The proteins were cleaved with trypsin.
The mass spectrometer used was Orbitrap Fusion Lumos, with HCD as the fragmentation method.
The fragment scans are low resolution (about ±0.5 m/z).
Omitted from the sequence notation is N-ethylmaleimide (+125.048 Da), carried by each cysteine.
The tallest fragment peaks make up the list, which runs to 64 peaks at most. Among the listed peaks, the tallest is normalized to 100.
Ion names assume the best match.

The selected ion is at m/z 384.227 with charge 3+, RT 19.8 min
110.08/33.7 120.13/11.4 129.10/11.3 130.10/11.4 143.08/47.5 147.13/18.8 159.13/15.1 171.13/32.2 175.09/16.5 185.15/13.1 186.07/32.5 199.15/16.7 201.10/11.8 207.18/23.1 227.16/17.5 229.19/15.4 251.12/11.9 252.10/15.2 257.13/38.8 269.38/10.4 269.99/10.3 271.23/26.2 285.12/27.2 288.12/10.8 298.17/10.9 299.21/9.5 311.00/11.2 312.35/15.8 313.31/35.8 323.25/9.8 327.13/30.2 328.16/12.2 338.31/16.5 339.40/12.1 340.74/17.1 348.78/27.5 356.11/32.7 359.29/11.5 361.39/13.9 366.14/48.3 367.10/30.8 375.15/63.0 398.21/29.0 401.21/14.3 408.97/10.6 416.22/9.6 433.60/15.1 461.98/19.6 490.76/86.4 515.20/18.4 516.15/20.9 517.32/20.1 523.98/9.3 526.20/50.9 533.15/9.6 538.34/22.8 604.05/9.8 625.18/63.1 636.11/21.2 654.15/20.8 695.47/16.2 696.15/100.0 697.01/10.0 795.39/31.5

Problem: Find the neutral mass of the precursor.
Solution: 1149.659 Da. Working: subtract the proton mass 1.00728 from the m/z, then multiply by 3.

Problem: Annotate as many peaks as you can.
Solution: 175.09 -> y1, 288.12 -> y2, 401.21 -> y3, 538.34 -> y4, 625.18 -> y5, 313.31 -> y5²⁺, 696.15 -> y6, 348.78 -> y6²⁺, 795.39 -> y7, 398.21 -> y7²⁺, 433.60 -> y8²⁺, 490.76 -> y10²⁺, 171.13 -> b2, 285.12 -> b4, 356.11 -> b5, 143.08 -> a2, 526.20 -> b7 or y11²⁺, 110.08 -> Imm-H, 697.01 -> y6+i

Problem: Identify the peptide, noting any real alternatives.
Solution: VAGGAVASHILR 0.99

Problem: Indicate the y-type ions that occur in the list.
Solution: y1, y2, y3, y4, y5, y6, y7, y8 and y10.

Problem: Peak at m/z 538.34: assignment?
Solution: The m/z 538.34 peak is y4, meaning the last 4 residues (HILR), charge 1+.

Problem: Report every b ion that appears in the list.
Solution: b2, b4 and b5.